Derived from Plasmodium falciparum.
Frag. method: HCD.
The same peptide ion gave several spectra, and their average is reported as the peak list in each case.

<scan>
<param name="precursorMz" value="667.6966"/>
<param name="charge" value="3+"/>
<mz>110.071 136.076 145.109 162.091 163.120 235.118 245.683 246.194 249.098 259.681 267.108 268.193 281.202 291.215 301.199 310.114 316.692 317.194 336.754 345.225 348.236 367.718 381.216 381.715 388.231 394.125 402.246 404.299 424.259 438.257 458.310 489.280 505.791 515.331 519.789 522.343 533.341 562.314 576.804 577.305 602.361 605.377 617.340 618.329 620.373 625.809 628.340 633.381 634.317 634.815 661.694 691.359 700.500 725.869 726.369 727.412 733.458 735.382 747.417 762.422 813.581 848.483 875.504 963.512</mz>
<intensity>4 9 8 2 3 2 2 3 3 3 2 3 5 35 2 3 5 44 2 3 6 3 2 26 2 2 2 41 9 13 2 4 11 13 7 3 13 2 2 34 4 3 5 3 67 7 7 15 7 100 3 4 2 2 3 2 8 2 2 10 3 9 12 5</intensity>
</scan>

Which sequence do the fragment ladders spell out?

A precursor at m/z 667.6966 with charge 3+ means a neutral mass of 2000.068 Da.

Here is the y series, read from the C-terminus and starting from water plus a proton (19.018):
y1 291.215: +272.197 = K(+144.10)
y2 404.299: +113.084 = L/I
y3 533.341: +129.042 = E
y4 620.373: +87.032 = S
y5 733.458: +113.085 = L/I
y6 848.483: +115.025 = D
y7 963.512: +115.029 = D
Delta mass, final y ion to intact peptide (MH+): 1037.56 = an unread stretch

Starting from a proton (1.007), the b series reads from the N-terminus:
b(n) 633.381: +632.374 = an unread stretch
b(n) 762.422: +129.041 = E
b(n) 875.504: +113.082 = L/I

Joining the ladders at b 875.504 and y 963.512: 163.07 = Y

These singly charged ions give only part of the sequence: (632.374 Da)ELYDDLSELK[+144.1021]. Each L may be isoleucine.

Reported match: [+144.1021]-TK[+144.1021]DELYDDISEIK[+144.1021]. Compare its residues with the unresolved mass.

Gap 632.374 -> [+144.1021]-TK[+144.1021]D (632.374)
Its calculated mass is 2000.068 Da, and the precursor gives 2000.068.

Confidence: 0.99
Interpreted peaks:
- y1, 291.215
- y2, 404.299
- y3, 533.341
- y4, 620.373
- y5, 733.458
- y6, 848.483
- y7, 963.512
- b2^2, 259.681
- b3, 633.381
- b3^2, 317.194
- b4, 762.422
- b4^2, 381.715
- b5, 875.504
- b5^2, 438.257
- b6^2, 519.789
- b7^2, 577.305
- b8^2, 634.815
- b9^2, 691.359
- y3-18, 515.331
- y4-18, 602.361
- b8-18^2, 625.809
- b10-18^2, 725.869
- prec-18^3, 661.694
- internal K[+144.1021]D, 388.231
- internal YDD, 394.125
- immonium Y, 136.076
- tag ion, 145.109
- b10-18^2+i, 726.369